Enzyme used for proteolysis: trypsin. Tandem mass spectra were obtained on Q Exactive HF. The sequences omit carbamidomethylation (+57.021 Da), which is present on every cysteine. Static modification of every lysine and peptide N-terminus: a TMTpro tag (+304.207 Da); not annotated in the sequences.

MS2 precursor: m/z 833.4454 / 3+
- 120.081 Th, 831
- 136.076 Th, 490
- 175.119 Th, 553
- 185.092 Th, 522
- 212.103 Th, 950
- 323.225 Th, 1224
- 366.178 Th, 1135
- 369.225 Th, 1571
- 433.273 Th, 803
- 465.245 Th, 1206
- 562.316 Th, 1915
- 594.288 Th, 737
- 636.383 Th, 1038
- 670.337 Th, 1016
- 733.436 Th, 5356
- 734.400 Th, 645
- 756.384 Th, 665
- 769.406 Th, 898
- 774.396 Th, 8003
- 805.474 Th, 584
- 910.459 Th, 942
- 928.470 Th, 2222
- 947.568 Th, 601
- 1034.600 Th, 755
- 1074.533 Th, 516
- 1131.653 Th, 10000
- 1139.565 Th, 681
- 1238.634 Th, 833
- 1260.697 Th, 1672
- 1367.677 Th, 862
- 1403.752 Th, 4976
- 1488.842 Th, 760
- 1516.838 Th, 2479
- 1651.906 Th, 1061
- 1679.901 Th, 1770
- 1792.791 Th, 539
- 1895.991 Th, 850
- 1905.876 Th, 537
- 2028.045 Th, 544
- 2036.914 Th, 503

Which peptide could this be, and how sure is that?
{"QEPDPGPNVEPSITPPAVPPR": "very strong, 99%"}

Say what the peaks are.
y11	1131.653
b4	774.396
y7	733.436
b6	928.470
b2	562.316
y12	1260.697
y3	369.225
PGPNV internal	465.245
PGPN internal	366.178
y6	636.383
PN internal	212.103
b6-H2O	910.459
b10	1367.677
b9	1238.634
b1	433.273
y10	1034.600
PGPNVE internal	594.288
b8	1139.565
b4-H2O	756.384
y9	947.568
y1	175.119
PS internal	185.092

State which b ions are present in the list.
b1, b2, b4, b6, b8, b9 and b10.

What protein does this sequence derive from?
Microtubule-associated protein 1A (Map1a, P34926), residues 2013 to 2033; number of other genes with the same peptide: 1.

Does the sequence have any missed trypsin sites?
Count: 0.